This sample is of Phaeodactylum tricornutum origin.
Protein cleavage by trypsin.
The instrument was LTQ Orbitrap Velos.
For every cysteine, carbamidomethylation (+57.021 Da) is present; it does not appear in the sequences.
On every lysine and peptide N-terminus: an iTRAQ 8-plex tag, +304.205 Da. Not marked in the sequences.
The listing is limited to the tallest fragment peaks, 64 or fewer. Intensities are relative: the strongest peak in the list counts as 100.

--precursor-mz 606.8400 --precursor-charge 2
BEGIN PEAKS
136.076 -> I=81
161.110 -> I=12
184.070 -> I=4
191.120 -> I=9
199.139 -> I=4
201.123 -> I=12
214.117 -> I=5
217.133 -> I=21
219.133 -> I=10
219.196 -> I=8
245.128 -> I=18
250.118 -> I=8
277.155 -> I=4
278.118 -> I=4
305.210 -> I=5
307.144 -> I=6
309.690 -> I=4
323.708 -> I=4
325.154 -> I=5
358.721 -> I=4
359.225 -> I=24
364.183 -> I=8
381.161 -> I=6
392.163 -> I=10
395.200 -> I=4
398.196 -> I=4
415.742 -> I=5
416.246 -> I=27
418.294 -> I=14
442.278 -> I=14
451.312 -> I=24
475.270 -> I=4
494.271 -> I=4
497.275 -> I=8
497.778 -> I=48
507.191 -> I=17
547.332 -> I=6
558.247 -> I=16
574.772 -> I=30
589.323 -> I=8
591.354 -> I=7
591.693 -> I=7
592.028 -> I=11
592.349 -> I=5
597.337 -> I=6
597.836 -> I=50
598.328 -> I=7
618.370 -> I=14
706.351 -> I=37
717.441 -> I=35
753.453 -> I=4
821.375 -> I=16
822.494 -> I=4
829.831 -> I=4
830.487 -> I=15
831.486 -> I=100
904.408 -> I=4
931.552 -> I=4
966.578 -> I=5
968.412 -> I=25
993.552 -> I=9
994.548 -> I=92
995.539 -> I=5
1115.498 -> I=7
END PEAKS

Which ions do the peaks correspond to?
136.076 imm. Y | 201.123 y2-H2O | 214.117 internal-VN | 219.133 y2 | 277.155 internal-YL | 305.210 intact tag | 364.183 y3-H2O | 418.294 b1 | 547.332 b2 | 597.836 prec-H2O^2+ | 598.328 prec-NH3^2+ | 618.370 b3 | 717.441 b4 | 831.486 b5 | 994.548 b6

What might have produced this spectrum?
LEAVNYLS 0.98

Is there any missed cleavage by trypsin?
No missed cleavages.

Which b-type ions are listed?
b1, b2, b3, b4, b5 and b6.

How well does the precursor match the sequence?
The calculated m/z is 606.8425, so the error is -4.1 ppm.

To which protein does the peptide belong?
ATP synthase epsilon chain, chloroplastic (atpE, A0T0D1), residues 126 to 133.